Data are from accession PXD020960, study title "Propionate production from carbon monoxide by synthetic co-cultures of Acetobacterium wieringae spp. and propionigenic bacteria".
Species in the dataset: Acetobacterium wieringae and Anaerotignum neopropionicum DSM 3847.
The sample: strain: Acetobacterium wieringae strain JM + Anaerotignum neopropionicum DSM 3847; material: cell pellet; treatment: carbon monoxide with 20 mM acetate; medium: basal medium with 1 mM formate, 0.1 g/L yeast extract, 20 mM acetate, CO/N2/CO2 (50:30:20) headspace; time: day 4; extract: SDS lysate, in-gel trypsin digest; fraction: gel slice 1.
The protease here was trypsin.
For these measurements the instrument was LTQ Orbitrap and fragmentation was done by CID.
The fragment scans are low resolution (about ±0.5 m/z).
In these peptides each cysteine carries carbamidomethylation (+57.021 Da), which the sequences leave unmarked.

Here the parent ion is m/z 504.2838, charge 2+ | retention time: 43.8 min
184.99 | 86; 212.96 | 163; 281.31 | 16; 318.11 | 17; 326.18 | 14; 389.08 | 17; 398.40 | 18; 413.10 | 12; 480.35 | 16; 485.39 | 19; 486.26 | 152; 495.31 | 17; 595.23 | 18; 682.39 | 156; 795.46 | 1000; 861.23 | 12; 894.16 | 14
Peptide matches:
1. LVISDWFK	0.99
Formula: C50H74N10O12 | Theoretical neutral mass: 1006.5488 Da | Bonds covered: 2 of 7 | From protein: Inner membrane protein YjiY (yjiY, A0A136WHJ8) | Location: 343-350 | Precursor neutral mass: 1006.553 Da | Residues whose order the peaks leave open: L1-V2, S4-K8
Marked peaks: 682.39 is y5, 795.46 is y6, 212.96 is b2, 184.99 is a2